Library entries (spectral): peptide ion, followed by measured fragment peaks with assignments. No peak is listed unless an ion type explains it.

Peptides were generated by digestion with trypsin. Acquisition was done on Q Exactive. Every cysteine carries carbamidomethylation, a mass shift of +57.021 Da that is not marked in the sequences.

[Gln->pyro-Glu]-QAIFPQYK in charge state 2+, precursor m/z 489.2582
84.045 (4) = a1; 84.081 (10) = imm. K-NH3; 86.097 (100) = imm. L/I; 101.071 (5) = imm. Q; 120.081 (88) = imm. F
129.102 (13) = y1-H2O; 130.086 (6) = y1-NH3; 136.076 (6) = imm. Y; 147.113 (9) = y1; 155.082 (4) = a2
183.077 (3) = b2; 198.124 (5) = PQ-CO internal; 226.119 (27) = PQ internal; 268.148 (3) = y4++; 268.166 (10) = a3
296.161 (4) = b3; 310.176 (25) = y2; 389.182 (8) = PQY internal; 420.227 (5) = y3-H2O; 421.209 (6) = y3-NH3
438.235 (5) = y3; 517.276 (2) = y4-H2O; 535.287 (61) = y4; 682.355 (16) = y5
Posterior probability: 0.99

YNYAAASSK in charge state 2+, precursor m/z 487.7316
84.081 (100) = imm. K-NH3; 101.108 (6) = imm. K; 129.103 (83) = y1-H2O; 130.086 (24) = y1-NH3; 136.076 (82) = imm. Y
147.113 (44) = y1; 234.145 (8) = y2; 261.087 (11) = b2-NH3; 278.114 (13) = b2; 321.177 (14) = y3
463.251 (17) = y5; 534.288 (19) = y6; 697.350 (21) = y7; 811.393 (7) = y8
Posterior probability: 0.99

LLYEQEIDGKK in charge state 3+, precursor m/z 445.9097
101.071 (8) = imm. Q; 102.056 (10) = imm. E; 129.103 (40) = y1-H2O; 130.087 (10) = y1-NH3; 136.076 (100) = imm. Y
147.113 (17) = y1; 186.124 (12) = GK internal; 199.181 (53) = a2; 227.176 (14) = b2; 240.098 (11) = EQ-H2O internal
249.160 (31) = LY-CO internal; 258.108 (8) = EQ internal; 265.118 (38) = YE-CO internal; 275.208 (4) = y2; 277.155 (9) = LY internal
293.113 (17) = YE internal; 301.151 (5) = DGK internal; 332.229 (30) = y3; 421.171 (7) = YEQ internal; 429.246 (3) = y4-H2O
473.747 (2) = y8++; 486.220 (4) = QEID internal; 519.284 (2) = b4; 550.214 (3) = YEQE internal; 560.340 (23) = y5
671.379 (6) = y6-H2O; 689.385 (23) = y6; 799.429 (15) = y7-H2O; 800.417 (31) = y7-NH3; 817.441 (29) = y7
928.472 (25) = y8-H2O; 946.484 (31) = y8; 1109.542 (14) = y9
Posterior probability: 0.99

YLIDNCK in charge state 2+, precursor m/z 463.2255
129.102 (19) = y1-H2O; 130.086 (8) = y1-NH3; 133.043 (3) = imm. C(cam); 136.076 (100) = imm. Y; 147.113 (10) = y1
249.160 (61) = a2; 275.081 (3) = NC internal; 277.155 (9) = b2; 307.143 (16) = y2; 343.162 (4) = IDN internal
404.160 (7) = y3-NH3; 421.187 (21) = y3; 503.192 (3) = IDNC internal; 519.187 (8) = y4-NH3; 536.214 (32) = y4
631.286 (3) = y5-H2O; 632.274 (3) = y5-NH3; 649.298 (71) = y5; 762.381 (20) = y6
Posterior probability: 0.99

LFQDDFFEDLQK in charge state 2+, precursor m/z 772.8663
120.081 (100) = imm. F; 129.103 (12) = y1-H2O; 130.086 (5) = y1-NH3; 147.113 (9) = y1; 201.123 (3) = DL-CO internal
229.119 (3) = DL internal; 233.165 (45) = a2; 242.150 (5) = LQ internal; 244.093 (7) = QD internal; 257.161 (7) = y2-H2O
258.145 (17) = y2-NH3; 261.160 (11) = b2; 275.171 (8) = y2; 276.134 (12) = FQ internal; 277.119 (4) = FE internal
357.178 (3) = DLQ internal; 359.120 (6) = QDD internal; 374.135 (3) = FED-H2O internal; 378.129 (11) = DDF internal; 388.255 (14) = y3
391.161 (4) = FQD internal; 392.145 (16) = FED internal; 486.257 (3) = y4-NH3; 503.283 (21) = y4; 506.189 (4) = FQDD internal
539.214 (6) = DFFE internal; 614.315 (3) = y5-H2O; 632.324 (24) = y5; 761.383 (3) = y6-H2O; 779.394 (35) = y6
926.460 (15) = y7; 1041.489 (17) = y8; 1156.516 (34) = y9; 1266.562 (12) = y10-H2O; 1267.554 (22) = y10-NH3
1284.574 (10) = y10
Posterior probability: 0.99